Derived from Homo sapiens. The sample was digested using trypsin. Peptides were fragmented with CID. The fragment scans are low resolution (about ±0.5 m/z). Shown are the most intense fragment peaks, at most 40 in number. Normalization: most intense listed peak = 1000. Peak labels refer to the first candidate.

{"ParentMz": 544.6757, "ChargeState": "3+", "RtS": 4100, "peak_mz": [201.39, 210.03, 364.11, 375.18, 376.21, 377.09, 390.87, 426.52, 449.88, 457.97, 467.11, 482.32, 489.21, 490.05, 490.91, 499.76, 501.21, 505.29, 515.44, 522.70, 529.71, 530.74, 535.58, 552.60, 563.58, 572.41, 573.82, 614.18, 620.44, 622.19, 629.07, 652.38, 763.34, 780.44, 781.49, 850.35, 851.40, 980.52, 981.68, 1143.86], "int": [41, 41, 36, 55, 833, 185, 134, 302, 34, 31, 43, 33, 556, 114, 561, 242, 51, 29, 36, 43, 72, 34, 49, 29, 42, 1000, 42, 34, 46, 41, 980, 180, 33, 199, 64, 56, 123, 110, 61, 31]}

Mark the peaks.
y1 +K[+229.1629] at 376.21; y2 +L at 489.21; y3 +Y at 652.38; b6 at 780.44; b6++ at 390.87; b7 +A at 851.40; b8 +E at 980.52; b8++ at 490.91; b9++ +Y at 572.41; b10++ +L at 629.07; y4-H2O at 763.34; b7++ or y5++ at 426.52; y1 M+1 at 377.09; y2 M+1 at 490.05; b8 M+1 at 981.68

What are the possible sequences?
[+229.1629]-LLAGPVAEYLK[+229.1629] 99%

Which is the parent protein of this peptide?
Adenylyl cyclase-associated protein 1 (CAP1, Q01518), residues 50 to 60.